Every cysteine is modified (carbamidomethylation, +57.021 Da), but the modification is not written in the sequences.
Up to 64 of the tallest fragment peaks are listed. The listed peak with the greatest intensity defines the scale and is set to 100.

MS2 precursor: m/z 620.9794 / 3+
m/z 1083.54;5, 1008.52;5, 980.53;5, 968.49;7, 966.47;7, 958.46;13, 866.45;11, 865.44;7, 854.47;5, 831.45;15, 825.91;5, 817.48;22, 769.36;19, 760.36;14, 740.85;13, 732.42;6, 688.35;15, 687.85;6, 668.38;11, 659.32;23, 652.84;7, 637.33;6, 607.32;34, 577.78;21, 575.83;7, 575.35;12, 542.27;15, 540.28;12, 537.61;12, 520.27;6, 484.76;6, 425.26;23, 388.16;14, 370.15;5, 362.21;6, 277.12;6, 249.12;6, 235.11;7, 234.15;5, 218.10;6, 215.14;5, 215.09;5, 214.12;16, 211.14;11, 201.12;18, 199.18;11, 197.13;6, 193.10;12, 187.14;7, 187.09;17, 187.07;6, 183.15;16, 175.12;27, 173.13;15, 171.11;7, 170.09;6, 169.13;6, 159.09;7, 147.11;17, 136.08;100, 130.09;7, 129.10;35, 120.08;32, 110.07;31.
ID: PLLGYYADNWKDHLR - fairly confident
Modifications: none | Chemical formula: C87H125N23O23 | Mass error: -8.3 ppm | Matched intensity: 46% | Organism: Homo sapiens | Observed mass: 1859.916 Da
Annotated peaks: 110.07 (immonium H), 136.08 (immonium Y), 159.09 (immonium W), 171.11 (int. LG), 175.12 (y1), 183.15 (a2), 187.07 (int. AD), 211.14 (b2), 235.11 (int. YA), 425.26 (y3), 484.76 (y7^2), 540.28 (y4), 542.27 (y8^2), 577.78 (y9^2), 659.32 (y10^2), 668.38 (y5), 740.85 (y11^2), 760.36 (y12-H2O^2), 769.36 (y12^2), 825.91 (y13^2), 854.47 (y6), 968.49 (y7), 1083.54 (y8)

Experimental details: Sample: Homo sapiens. The fragmentation method was HCD.